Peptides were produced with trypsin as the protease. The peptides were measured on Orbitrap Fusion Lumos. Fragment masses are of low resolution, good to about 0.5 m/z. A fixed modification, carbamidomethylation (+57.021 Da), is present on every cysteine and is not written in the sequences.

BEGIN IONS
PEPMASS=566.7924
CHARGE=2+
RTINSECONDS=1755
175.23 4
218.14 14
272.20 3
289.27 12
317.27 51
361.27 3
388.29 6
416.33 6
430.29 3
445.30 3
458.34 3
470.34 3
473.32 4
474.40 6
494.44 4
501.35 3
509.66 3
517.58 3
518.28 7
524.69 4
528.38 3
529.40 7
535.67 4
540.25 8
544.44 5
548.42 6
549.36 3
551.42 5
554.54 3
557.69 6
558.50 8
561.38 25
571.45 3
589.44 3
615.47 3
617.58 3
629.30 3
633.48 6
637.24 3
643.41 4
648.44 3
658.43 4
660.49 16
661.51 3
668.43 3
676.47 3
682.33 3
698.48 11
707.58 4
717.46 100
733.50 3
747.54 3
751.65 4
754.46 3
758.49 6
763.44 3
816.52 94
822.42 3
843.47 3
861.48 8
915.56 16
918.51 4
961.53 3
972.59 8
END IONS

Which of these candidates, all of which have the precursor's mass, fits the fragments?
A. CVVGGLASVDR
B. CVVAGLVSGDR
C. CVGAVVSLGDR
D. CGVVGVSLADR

D fits best. Matches (b and y ions) = 7 for A, 4 for B, 6 for C and 15 for D.

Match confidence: 99%
Peak labels:
175.23 → y1+
218.14 → b2+
289.27 → a3+
317.27 → b3+
361.27 → y3+
388.29 → a4+
416.33 → b4+
445.30 → a5+
473.32 → b5+
474.40 → y4+
561.38 → y5+
643.41 → y6-NH3+
660.49 → y6+
661.51 → y6+ 13C
717.46 → y7+
754.46 → b8-H2O+
816.52 → y8+
843.47 → b9+
915.56 → y9+
972.59 → y10+